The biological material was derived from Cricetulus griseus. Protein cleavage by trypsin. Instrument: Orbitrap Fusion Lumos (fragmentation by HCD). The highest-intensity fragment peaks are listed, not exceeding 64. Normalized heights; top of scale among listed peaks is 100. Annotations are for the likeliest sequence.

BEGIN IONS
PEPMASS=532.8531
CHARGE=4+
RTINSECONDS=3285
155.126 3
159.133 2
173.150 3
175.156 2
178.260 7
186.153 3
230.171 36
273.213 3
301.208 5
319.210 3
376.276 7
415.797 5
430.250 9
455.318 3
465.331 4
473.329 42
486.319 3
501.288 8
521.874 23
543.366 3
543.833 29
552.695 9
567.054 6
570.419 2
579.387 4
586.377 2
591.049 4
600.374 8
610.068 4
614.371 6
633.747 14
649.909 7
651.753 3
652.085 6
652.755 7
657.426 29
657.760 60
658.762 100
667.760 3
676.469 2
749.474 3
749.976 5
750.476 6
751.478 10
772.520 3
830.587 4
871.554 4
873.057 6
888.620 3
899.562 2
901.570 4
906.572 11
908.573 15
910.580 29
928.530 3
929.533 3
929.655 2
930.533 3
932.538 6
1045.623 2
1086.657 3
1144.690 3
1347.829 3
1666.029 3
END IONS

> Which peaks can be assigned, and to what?
376.28 [y1] | 473.33 [y2] | 830.59 [y3] | 415.80 [y3²⁺] | 929.66 [y4] | 465.33 [y4²⁺] | 521.87 [y5²⁺] | 579.39 [y6²⁺] | 567.05 [y9³⁺] | 610.07 [y10³⁺] | 301.21 [b1] | 430.25 [b2] | 501.29 [b3] | 614.37 [b4] | 486.32 [b5²⁺] | 1086.66 [b6] | 543.83 [b6²⁺] | 600.37 [b7²⁺] | 649.91 [b8²⁺] | 552.70 [b9³⁺] | 455.32 [y2-H2O] | 273.21 [a1] | 586.38 [a4] | 570.42 [internal-LVK(+229.16)] | 230.17 [tag ion]

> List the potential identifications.
(+229.16)-AEAIK(+229.16)DLVK(+229.16)PK(+229.16)
Conf.: 99%

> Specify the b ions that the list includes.
b1, b2, b3, b4, b5, b6, b7, b8 and b9.